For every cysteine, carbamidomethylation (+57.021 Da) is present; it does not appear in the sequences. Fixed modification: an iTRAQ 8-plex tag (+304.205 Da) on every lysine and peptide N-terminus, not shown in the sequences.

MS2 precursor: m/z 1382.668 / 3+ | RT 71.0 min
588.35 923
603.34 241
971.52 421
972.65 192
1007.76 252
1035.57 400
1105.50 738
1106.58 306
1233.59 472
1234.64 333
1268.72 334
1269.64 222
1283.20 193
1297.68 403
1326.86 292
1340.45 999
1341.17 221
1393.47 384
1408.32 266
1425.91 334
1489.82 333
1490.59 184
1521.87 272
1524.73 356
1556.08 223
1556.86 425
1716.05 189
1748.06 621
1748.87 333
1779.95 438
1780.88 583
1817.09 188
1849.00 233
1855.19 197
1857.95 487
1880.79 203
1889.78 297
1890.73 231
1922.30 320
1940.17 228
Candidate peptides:
1. AVQGM[+15.9949]LDFDYVCSRDEPSVAAM[+15.9949]VYPFTGDHK	60%
Measured neutral mass: 4144.982 Da
Ion assignments:
588.35 923 y2
603.34 241 b3
971.52 421 ?
972.65 192 ?
1007.76 252 ?
1035.57 400 b7
1105.50 738 y7
1106.58 306 y7 isotope
1233.59 472 ?
1234.64 333 ?
1268.72 334 y8
1269.64 222 y8 isotope
1283.20 193 ?
1297.68 403 b9
1326.86 292 ?
1340.45 999 ?
1341.17 221 ?
1393.47 384 ?
1408.32 266 ?
1425.91 334 ?
1489.82 333 ?
1490.59 184 ?
1521.87 272 ?
1524.73 356 ?
1556.08 223 y24^2
1556.86 425 ?
1716.05 189 ?
1748.06 621 ?
1748.87 333 ?
1779.95 438 b29^2
1780.88 583 ?
1817.09 188 ?
1849.00 233 ?
1855.19 197 ?
1857.95 487 ?
1880.79 203 ?
1889.78 297 ?
1890.73 231 ?
1922.30 320 ?
1940.17 228 y15

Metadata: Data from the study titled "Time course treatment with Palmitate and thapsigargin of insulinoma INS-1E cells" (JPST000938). The sample was sourced from Rattus rattus. Peptides were generated by digestion with trypsin. These are CID spectra acquired on LTQ Orbitrap Velos. The fragment scans are low resolution (about ±0.5 m/z).